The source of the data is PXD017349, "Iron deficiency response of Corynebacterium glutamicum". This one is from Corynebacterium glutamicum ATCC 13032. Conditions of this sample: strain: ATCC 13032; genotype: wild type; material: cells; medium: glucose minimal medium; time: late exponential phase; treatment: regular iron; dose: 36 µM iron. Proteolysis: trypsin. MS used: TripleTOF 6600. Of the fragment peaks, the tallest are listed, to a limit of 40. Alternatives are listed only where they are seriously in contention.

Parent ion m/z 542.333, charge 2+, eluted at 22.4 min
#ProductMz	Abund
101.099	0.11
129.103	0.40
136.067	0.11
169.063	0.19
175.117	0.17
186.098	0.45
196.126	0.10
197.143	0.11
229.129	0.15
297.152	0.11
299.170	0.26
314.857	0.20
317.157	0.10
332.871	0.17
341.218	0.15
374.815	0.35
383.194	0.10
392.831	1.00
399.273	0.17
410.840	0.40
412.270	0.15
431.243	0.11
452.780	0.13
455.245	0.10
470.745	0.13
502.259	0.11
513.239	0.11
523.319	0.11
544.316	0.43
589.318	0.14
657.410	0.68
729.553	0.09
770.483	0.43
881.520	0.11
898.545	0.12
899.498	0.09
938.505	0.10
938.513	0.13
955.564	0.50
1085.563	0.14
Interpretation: KGQIIINAAR
Confidence in the match: confident
Mods: none
Formula: C47H86N16O13
Calculated mass: 1082.6560 Da
Bonds covered: 7 of 9
Protein's organism: Corynebacterium glutamicum
Order not shown by the fragments: N7-A9
Marked peaks: 175.117 [y1+] | 431.243 [y4+] | 544.316 [y5+] | 657.410 [y6+] | 770.483 [y7+] | 898.545 [y8+] | 955.564 [y9+] | 229.129 [y2-NH3+] | 881.520 [y8-NH3+] | 297.152 [b3-NH3+] | 523.319 [b5-NH3+] | 299.170 [int(GQI)] | 341.218 [int(IIN)]